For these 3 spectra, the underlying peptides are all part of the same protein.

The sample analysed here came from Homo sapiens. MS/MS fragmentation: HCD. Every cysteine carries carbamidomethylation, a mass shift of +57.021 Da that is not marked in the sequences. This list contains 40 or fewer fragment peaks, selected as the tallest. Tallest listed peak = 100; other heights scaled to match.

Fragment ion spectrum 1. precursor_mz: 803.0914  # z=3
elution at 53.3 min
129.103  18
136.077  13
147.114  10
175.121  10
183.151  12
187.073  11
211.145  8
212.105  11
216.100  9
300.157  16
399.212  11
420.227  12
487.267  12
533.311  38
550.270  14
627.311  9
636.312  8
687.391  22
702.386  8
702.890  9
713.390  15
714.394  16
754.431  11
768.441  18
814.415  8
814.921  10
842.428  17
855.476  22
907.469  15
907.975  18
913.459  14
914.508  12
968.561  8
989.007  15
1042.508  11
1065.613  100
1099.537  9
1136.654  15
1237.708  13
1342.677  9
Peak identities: {"175.121": "y1", "399.212": "y3", "754.431": "y6", "855.476": "y7", "968.561": "y8", "1065.613": "y9", "533.311": "y9²⁺", "1136.654": "y10", "1237.708": "y11", "713.390": "b7", "842.428": "b8", "913.459": "b9", "1042.508": "b10", "1099.537": "b11", "550.270": "b11²⁺", "636.312": "b13²⁺", "1342.677": "b14", "627.311": "b13-H2O²⁺", "183.151": "int. PL-CO", "187.073": "int. EG", "211.145": "int. PL"}
Shortlist:
* KEAAEAIEAEGATAPLTELLHSR [0.99]

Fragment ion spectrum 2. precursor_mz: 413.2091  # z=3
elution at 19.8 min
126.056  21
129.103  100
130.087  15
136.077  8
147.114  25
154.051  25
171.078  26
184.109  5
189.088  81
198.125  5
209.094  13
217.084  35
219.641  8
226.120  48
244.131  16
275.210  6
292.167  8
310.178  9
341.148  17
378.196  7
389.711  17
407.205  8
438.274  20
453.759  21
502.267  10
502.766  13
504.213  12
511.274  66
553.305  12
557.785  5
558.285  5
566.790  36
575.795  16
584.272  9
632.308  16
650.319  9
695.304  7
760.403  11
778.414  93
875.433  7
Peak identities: {"147.114": "y1", "275.210": "y2", "438.274": "y3", "219.641": "y3²⁺", "553.305": "y4", "778.414": "y6", "389.711": "y6²⁺", "453.759": "y7²⁺", "511.274": "y8²⁺", "575.795": "y9²⁺", "217.084": "b2", "129.103": "y1-H2O", "130.087": "y1-NH3", "760.403": "y6-H2O", "502.267": "y8-H2O²⁺", "566.790": "y9-H2O²⁺", "189.088": "a2", "407.205": "p-H2O³⁺", "198.125": "int. PQ-CO", "226.120": "int. PQ", "244.131": "int. DK", "292.167": "int. YK", "341.148": "int. PQD", "504.213": "int. PQDY", "632.308": "int. PQDYK", "136.077": "immonium Y", "502.766": "y8-H2O²⁺+i"}
Shortlist:
* SEDKPQDYKK [0.99]

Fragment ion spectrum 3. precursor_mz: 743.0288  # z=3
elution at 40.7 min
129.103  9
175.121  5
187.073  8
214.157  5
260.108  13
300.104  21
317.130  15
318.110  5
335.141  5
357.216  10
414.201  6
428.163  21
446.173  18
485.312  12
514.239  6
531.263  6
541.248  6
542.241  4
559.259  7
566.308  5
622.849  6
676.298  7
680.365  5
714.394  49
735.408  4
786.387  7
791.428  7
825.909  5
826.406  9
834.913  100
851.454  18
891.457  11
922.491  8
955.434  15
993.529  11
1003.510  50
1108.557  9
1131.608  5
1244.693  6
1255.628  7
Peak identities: {"175.121": "y1", "714.394": "y6", "851.454": "y7", "922.491": "y8", "993.529": "y9", "1108.557": "y10", "1255.628": "y11", "786.387": "y14²⁺", "834.913": "y15²⁺", "891.457": "y16²⁺", "187.073": "b2", "446.173": "b4", "559.259": "b5", "825.909": "y15-H2O²⁺", "826.406": "y15-NH3²⁺", "300.104": "b3-H2O", "428.163": "b4-H2O", "541.248": "b5-H2O", "955.434": "b9-NH3", "531.263": "a5", "260.108": "int. MQ", "317.130": "int. GMQ", "414.201": "int. PSTQ", "676.298": "int. PSTQFD"}
Shortlist:
* EGMQIPSTQFDAAHPTNVQR [0.99]

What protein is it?
Catenin beta-1 (CTNNB1, P35222).

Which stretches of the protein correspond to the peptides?
EGMQIPSTQFDAAHPTNVQR (105-124), KEAAEAIEAEGATAPLTELLHSR (625-647), SEDKPQDYKK (663-672).

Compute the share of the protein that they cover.
The peptides include 53 of the 781 residues of the protein (7%).